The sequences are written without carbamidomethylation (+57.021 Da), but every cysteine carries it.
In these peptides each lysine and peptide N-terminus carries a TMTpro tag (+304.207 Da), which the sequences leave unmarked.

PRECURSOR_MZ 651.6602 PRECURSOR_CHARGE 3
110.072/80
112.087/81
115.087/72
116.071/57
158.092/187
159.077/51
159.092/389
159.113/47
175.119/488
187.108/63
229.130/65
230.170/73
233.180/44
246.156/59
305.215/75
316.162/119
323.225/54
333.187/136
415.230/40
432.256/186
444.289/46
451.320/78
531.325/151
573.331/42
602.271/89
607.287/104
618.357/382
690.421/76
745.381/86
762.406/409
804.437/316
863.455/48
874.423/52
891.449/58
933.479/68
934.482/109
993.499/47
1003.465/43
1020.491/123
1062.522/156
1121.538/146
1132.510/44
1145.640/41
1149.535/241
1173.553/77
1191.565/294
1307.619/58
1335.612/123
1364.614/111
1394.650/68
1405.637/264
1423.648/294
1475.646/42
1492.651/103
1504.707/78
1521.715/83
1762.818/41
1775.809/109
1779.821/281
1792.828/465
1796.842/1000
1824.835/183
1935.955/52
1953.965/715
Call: REGDEEEWSVVSAR
Confidence in the match: 99%
Calculated monoisotopic mass: 1951.9560 Da | Bond coverage: 11 of 13 | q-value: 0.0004 | Protein: Titin (TTN, A0A9F5I8Y1) | Residues: 26498-26511 | Protein's organism: Python bivittatus | Observed mass: 1951.959 Da
Identified fragments: 175.119 y1, 246.156 y2, 333.187 y3, 432.256 y4, 531.325 y5, 618.357 y6, 804.437 y7, 933.479 y8, 1062.522 y9, 1191.565 y10, 1492.651 y13, 762.406 b4, 891.449 b5, 1020.491 b6, 1149.535 b7, 1335.612 b8, 1521.715 b10, 158.092 y1-NH3, 229.130 y2-NH3, 316.162 y3-NH3, 415.230 y4-NH3, 1173.553 y10-H2O, 573.331 b2-NH3, 745.381 b4-NH3, 874.423 b5-NH3, 1003.465 b6-NH3, 1132.510 b7-NH3, 863.455 a5, 1121.538 a7, 1307.619 a8, 159.077 int(SA), 159.113 int(SV-CO), 187.108 int(SV), 112.087 Imm-R-NH3, 159.092 Imm-W, 305.215 cleaved tag

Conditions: Sampled organism(s): Python bivittatus. Ventricle lysed in SDS buffer, reduced/alkylated, SP3 digestion with Lys-C/trypsin, TMTpro 16-plex labelling, high-pH reversed-phase fractionation into 12 fractions, nano C18 LC on Q Exactive HF-X, HCD MS2 data-dependent top-15. Sample conditions: material: heart ventricle tissue; mixed: pooled feeding timepoints (TMT multiplex). Proteins were cut into peptides with trypsin. The data come from Q Exactive HF-X. Multiply charged fragments may be listed at their singly charged m/z, since the data were charge-deconvoluted.